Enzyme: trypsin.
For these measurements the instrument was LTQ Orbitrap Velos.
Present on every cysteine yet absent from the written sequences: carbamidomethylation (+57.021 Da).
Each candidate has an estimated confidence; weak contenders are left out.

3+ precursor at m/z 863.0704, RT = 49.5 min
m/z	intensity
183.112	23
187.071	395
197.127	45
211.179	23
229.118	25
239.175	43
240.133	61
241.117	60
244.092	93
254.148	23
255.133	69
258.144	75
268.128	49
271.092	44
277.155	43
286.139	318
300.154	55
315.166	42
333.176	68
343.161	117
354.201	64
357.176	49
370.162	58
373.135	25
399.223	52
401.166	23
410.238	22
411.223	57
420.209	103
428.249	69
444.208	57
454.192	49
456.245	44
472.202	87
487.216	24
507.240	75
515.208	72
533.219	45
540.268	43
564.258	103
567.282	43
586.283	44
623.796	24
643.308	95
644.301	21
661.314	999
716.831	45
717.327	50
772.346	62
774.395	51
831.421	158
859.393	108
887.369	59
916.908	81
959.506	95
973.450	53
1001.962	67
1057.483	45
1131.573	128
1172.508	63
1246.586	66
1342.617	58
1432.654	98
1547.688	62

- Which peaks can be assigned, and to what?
  187.071,b2
229.118,internal EV
258.144,a3
268.128,b3-H2O
286.139,b3
300.154,internal GEI
315.166,y3-H2O
333.176,y3
343.161,b4
357.176,internal GEIG
399.223,internal VGEI
401.166,internal DGLD
420.209,y4
444.208,a5
454.192,b5-H2O
472.202,b5
507.240,y5
515.208,internal PGSSGE
564.258,y6
567.282,b6-H2O
623.796,y13++
643.308,y7-H2O
661.314,y7
716.831,y15++
717.327,y15++ 13C
774.395,y8
831.421,y9
859.393,y18++
916.908,y19++
959.506,y10
973.450,y20++
1001.962,y21++
1131.573,y12
1246.586,y13
1432.654,y15
1547.688,y16

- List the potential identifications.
  GEVGEIGLDGLDGEDGDKGLPGSSGEK 0.99